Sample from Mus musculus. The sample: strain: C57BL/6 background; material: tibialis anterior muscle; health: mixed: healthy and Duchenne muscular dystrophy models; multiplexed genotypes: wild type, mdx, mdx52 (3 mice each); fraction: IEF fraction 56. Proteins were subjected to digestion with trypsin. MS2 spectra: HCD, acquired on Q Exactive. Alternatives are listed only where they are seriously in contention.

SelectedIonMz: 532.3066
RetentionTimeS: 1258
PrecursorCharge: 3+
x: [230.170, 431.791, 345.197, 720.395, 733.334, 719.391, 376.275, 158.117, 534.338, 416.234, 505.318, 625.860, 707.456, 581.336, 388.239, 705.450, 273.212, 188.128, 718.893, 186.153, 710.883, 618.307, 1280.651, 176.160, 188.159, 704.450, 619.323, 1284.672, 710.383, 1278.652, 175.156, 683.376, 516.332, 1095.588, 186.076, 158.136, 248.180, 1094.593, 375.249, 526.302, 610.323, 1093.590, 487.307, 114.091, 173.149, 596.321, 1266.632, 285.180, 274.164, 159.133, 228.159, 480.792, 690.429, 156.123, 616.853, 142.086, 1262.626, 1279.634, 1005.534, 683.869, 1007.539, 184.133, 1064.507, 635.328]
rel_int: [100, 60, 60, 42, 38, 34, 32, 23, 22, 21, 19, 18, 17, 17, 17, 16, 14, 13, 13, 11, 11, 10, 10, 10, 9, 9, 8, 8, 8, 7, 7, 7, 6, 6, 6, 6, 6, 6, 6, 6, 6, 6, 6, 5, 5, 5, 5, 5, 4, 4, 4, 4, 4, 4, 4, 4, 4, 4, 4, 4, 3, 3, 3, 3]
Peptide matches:
- [TMT6plex]-DAW[Oxidation]DK[TMT6plex]EK[TMT6plex], 0.90
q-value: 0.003; Taxon: Mus musculus; Neutral mass: 1593.898 Da; Order not fixed by the main ion series: none
Fragment assignments:
- cleaved tag, 230.17
- b1, 345.20
- y1, 376.28
- a2, 388.24
- b2, 416.23
- y3^2+, 431.79
- y4-NH3^2+, 480.79
- y2-H2O, 487.31
- y2, 505.32
- precursor-H2O^3+, 526.30
- y5-H2O^2+, 581.34
- b6^2+, 610.32
- y6-H2O^2+, 616.85
- b3, 618.31
- y6^2+, 625.86
- b4, 733.33